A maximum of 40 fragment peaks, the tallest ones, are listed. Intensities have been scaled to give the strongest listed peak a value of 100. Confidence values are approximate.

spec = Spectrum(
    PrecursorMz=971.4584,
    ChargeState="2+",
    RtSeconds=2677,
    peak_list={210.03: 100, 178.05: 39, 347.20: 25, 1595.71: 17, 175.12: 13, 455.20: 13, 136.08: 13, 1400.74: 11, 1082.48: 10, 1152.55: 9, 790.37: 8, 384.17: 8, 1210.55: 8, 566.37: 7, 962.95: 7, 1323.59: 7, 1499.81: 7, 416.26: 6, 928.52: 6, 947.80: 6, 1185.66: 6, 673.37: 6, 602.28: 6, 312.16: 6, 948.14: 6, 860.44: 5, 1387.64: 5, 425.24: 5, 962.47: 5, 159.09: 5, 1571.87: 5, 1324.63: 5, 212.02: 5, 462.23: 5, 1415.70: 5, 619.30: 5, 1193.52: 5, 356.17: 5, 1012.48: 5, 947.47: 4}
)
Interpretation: RN(-17.03)FAFIQYEAQEDATR
Estimated confidence: 0.35
Measured neutral mass: 1940.902 Da
Marked peaks: 347.20: y3, 1595.71: b13, 175.12: y1, 455.20: b4-NH3, 136.08: immonium Y, 1082.48: y9, 1152.55: b9, 790.37: y7, 384.17: b3-NH3, 962.95: parent-NH3++, 602.28: b5-NH3, 860.44: b7, 462.23: y4, 619.30: b5

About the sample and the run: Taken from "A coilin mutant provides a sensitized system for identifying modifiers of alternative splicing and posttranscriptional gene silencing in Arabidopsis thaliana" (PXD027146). Sampled organism(s): Arabidopsis thaliana. Recorded for this sample: strain: Col-0; material: seedlings; time: 2 weeks old. Protein cleavage by trypsin. Spectra were acquired by HCD fragmentation; the instrument was Q Exactive.